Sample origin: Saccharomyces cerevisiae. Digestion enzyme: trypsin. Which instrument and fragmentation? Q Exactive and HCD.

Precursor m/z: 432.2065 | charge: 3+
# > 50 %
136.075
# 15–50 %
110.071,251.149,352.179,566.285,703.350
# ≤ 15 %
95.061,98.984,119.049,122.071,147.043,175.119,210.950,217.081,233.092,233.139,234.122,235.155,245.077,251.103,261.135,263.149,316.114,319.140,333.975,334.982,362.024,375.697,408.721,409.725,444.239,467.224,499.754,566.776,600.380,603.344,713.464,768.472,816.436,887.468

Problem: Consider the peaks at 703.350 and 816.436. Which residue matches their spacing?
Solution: Measured gap 113.086 versus residue mass 113.084: a match to leucine or isoleucine (L/I).

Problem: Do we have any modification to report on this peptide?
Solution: No modifications to list.

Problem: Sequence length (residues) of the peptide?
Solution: A total of 10 residues.

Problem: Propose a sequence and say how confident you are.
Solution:
1. YDEALHVYER, 0.99

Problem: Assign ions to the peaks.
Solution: imm. H (110.071) | imm. Y (136.075) | y1 (175.119) | int DE-CO (217.081) | int DE (245.077) | a2 (251.103) | int LH (251.149) | int DEA (316.114) | y5++ (352.179) | y6++ (408.721) | y7++ (444.239) | y3 (467.224) | y8-H2O++ (499.754) | y5 (703.350) | y6 (816.436) | y7 (887.468)

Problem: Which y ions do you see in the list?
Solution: y1, y3, y5, y6 and y7.

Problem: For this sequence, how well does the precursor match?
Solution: The m/z calculates to 432.2069, so the error is -1.0 ppm.

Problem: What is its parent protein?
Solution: N-terminal acetyltransferase B complex subunit MDM20 (MDM20, Q12387), residues 91 to 100.